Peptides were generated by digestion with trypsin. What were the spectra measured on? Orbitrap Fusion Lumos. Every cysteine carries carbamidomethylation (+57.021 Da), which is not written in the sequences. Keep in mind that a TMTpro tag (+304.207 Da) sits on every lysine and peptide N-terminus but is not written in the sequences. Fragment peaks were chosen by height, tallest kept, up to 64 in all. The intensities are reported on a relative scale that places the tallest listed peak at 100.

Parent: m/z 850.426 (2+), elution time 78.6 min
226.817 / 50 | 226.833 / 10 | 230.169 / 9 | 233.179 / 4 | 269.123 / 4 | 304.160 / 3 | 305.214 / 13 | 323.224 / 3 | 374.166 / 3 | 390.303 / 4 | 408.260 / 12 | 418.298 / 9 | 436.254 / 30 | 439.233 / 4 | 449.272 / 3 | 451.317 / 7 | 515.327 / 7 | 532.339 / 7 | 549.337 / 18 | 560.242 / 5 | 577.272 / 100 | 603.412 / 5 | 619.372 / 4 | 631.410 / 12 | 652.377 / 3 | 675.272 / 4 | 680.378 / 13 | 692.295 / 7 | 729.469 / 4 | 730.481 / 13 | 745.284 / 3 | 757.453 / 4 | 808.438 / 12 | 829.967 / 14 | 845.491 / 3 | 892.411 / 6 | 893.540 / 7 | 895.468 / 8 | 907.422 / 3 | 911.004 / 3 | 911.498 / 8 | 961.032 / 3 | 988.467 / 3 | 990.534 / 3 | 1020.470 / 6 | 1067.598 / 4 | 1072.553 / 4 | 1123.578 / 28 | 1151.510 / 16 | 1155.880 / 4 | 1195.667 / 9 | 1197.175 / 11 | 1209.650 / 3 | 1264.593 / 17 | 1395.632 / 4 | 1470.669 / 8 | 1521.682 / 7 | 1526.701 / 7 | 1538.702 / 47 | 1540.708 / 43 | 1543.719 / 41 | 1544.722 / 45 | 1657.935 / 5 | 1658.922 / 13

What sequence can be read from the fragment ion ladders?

Precursor neutral mass is 1698.837 Da (m/z 850.426, charge state 2+).

Here is the y series, read from the C-terminus and starting from water plus a proton (19.018):
y2 304.160: +285.142 = possibly E + R, or V + W (order not shown)
y4 577.272: +273.112 = possibly C(+57.02) + L/I, or S + W (order not shown)
y5 692.295: +115.023 = D
y7 892.411: +200.116 = possibly L/I + S, or T + V (order not shown)
y8 1020.470: +128.059 = Q
y9 1151.510: +131.040 = M
y10 1264.593: +113.083 = L/I
What remains between the final y ion and the whole peptide (MH+)? 435.25 = M with the terminal +304.21

b series from the N-terminal end, starting value H+ (1.007):
b1 436.254: +435.247 = M with the terminal +304.21
b2 549.337: +113.083 = L/I
b3 680.378: +131.041 = M
b4 808.438: +128.060 = Q
b5 895.468: +87.030 = S
b7 1123.578: +228.110 = possibly D + L/I, or E + V, or M + P (order not shown)

Across the two ladders, b 895.468 to the complement of y 692.295: 113.09 = L/I

Result: MLMQSLD{273.112}{285.142}, incomplete where a mass is shown. L = Leu or Ile.

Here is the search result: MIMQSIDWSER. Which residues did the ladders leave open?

273.112 = WS (calculated 273.111)
285.142 = ER (calculated 285.144)
Total: 1698.839 Da calculated, 1698.837 Da from the precursor.

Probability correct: 99%
Annotation:
y4	577.27
b1	436.25
b7	1123.58
b2	549.34
y10	1264.59
y9	1151.51
cleaved tag	305.21
b3	680.38
b4	808.44
a1	408.26
b5	895.47
y5	692.30
y8	1020.47
y7	892.41
y4-NH3	560.24
y5-NH3	675.27
b6-H2O	990.53
y3-NH3	374.17
a3	652.38
y2	304.16
Apparently also in the isolation window: INVVYPGKGEELEILNR, charge 3, m/z 851.16; its peaks: y4 515.33, b2 532.34, b3 631.41, b4 730.48, y6 757.45, b5 893.54, y9 1072.55